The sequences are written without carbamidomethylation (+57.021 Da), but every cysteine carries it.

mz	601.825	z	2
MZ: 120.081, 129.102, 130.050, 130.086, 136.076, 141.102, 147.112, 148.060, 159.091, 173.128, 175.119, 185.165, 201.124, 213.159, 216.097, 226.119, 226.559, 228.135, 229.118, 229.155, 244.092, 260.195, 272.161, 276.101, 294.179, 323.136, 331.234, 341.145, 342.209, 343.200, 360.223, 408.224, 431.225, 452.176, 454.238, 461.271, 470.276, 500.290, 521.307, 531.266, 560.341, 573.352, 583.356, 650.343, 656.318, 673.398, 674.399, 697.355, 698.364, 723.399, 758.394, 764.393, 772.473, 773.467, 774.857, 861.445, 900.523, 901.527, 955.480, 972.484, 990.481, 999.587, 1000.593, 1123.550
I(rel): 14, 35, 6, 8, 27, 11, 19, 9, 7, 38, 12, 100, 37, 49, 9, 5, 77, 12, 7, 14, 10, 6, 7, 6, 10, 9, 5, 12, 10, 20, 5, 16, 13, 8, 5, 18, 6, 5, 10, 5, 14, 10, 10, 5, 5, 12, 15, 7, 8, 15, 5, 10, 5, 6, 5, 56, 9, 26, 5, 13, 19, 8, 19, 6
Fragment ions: 120.081 is imm. F, 129.102 is y1-H2O, 130.086 is y1-NH3, 147.112 is y1, 185.165 is a2, 213.159 is b2, 294.179 is y2, 323.136 is internal-EPN-H2O, 341.145 is internal-EPN, 408.224 is y3, 431.225 is y7 2+, 521.307 is y4, 650.343 is y5, 764.393 is y6, 861.445 is y7, 972.484 is y8-H2O, 990.481 is y8
Putative peptide: LVEPNEINFK
Match confidence: 0.99
Modifications: none
Calculated mass: 1201.6343 Da
Share of listed intensity explained: 41%
Backbone bonds with an ion: 8 of 9
Species: Fervidobacterium changbaicum

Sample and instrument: This sample is of Fervidobacterium changbaicum origin. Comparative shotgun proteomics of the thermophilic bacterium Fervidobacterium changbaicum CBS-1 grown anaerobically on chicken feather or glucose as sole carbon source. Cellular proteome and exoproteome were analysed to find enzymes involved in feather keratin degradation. Recorded for this sample: strain: CBS-1; genome: CP026721. Proteins were digested with trypsin. What were the spectra measured on? Orbitrap Exploris 480.